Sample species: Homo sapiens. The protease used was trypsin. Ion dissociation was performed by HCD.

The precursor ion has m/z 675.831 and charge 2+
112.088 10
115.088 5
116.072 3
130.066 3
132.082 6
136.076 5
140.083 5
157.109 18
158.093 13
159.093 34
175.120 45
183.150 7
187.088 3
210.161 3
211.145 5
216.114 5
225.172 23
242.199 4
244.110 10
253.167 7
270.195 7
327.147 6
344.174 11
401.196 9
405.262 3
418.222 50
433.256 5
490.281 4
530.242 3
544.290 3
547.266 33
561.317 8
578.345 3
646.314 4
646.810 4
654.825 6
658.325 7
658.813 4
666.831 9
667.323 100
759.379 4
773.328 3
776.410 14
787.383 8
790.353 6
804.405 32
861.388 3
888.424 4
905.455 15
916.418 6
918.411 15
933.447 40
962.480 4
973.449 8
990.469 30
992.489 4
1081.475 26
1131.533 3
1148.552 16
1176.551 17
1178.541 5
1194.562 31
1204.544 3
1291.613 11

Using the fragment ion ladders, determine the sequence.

A precursor at m/z 675.831 with charge 2+ means a neutral mass of 1349.647 Da.

y series from the C-terminal end, starting value H2O + H+ (19.018):
y1 175.120: +156.102 = R
y3 418.222: +243.102 = a gap (could be D + K, or D + Q, or E + N, or G + W, in either order)
y4 547.266: +129.044 = E
y6 790.353: +243.087 = a gap (could be D + Q, or E + N, or G + W, in either order)
y7 861.388: +71.035 = A
y8 918.411: +57.023 = G
y9 1081.475: +163.064 = Y
y10 1194.562: +113.087 = L/I
From the last y ion up to MH+: 156.09 = R

b ions: N-terminus first, starting mass one proton (1.007):
b2 270.195: +269.188 = a gap (could be L/I + R, in either order)
b3 433.256: +163.061 = Y
b4 490.281: +57.025 = G
b5 561.317: +71.036 = A
b7 804.405: +243.088 = a gap (could be D + Q, or E + N, or G + W, in either order)
b8 933.447: +129.042 = E
b9 990.469: +57.022 = G
b10 1176.551: +186.082 = W
MH+ - H2O - last b ion: 156.09 = R

Combined: RLYGA[gap 243.088]EGWR. These steps give only the mass of each gap. I and L are not distinguished.

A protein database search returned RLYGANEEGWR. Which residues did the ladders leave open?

243.088 Da is NE, whose residues add up to 243.086.
The whole peptide comes to 1349.648 Da, against 1349.647 measured.

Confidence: confident, 99%
Peak identities:
175.120 y1 +R
418.222 y3 +GW
547.266 y4 +E
790.353 y6 +NE
861.388 y7 +A
918.411 y8 +G
1081.475 y9 +Y
1194.562 y10 +L
270.195 b2 +RL
433.256 b3 +Y
490.281 b4 +G
561.317 b5 +A
804.405 b7 +NE
933.447 b8 +E
990.469 b9 +G
1176.551 b10 +W
157.109 y1-H2O
158.093 y1-NH3
344.174 y2-NH3
401.196 y3-NH3
530.242 y4-NH3
773.328 y6-NH3
253.167 b2-NH3
544.290 b5-NH3
787.383 b7-NH3
916.418 b8-NH3
973.449 b9-NH3
242.199 a2
405.262 a3
776.410 a7
905.455 a8
962.480 a9
1148.552 a10
666.831 precursor-H2O++
667.323 precursor-NH3++
216.114 int GW-CO
244.110 int GW
112.088 R-NH3 immonium
136.076 Y immonium
159.093 W immonium